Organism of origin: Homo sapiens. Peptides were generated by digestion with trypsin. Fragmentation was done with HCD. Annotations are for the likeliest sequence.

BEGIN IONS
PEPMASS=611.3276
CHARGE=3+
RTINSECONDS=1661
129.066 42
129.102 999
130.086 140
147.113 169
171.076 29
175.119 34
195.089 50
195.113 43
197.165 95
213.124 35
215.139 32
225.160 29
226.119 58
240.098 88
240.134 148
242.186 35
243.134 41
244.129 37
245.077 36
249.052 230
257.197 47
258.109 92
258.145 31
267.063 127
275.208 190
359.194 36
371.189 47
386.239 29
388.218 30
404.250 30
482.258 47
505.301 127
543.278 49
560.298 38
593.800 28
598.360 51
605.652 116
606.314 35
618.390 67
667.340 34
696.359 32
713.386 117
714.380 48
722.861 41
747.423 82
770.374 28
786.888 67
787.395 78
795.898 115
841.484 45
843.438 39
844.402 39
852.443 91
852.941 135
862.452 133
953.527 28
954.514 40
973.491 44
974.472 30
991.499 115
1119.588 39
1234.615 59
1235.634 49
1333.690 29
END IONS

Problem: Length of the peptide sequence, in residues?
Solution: It contains 15 residues.

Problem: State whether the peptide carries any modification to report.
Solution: No modifications to list.

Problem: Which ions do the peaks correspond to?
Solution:
* 129.10 = y1-18
* 130.09 = y1-17
* 147.11 = y1
* 215.14 = internal IT
* 225.16 = b2-17
* 240.10 = internal EQ-18
* 240.13 = internal KE-18
* 242.19 = b2
* 243.13 = internal IE
* 244.13 = internal DK
* 245.08 = internal ED
* 257.20 = y2-18
* 258.11 = internal EQ
* 258.15 = internal KE
* 275.21 = y2
* 359.19 = internal TEK
* 386.24 = y3-18
* 404.25 = y3
* 482.26 = b4-17
* 505.30 = y4
* 543.28 = b9(2+)
* 560.30 = y9(2+)
* 598.36 = b5
* 605.65 = p-17(3+)
* 618.39 = y5
* 667.34 = y11(2+)
* 696.36 = b6-17
* 713.39 = b6
* 722.86 = y12-17(2+)
* 747.42 = y6
* 770.37 = b13-18(2+)
* 786.89 = y13-18(2+)
* 787.40 = y13-17(2+)
* 795.90 = y13(2+)
* 841.48 = b7
* 843.44 = b14(2+)
* 852.44 = y14(2+)
* 852.94 = y14(2+)+i
* 862.45 = y7
* 973.49 = y8-18
* 974.47 = y8-17
* 991.50 = y8
* 1119.59 = y9
* 1234.62 = y10
* 1333.69 = y11

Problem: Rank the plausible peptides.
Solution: {"KIEQVDKEDEITEKK": "confident"}

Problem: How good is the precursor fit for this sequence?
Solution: With a calculated m/z of 611.3264, the error comes to +1.9 ppm.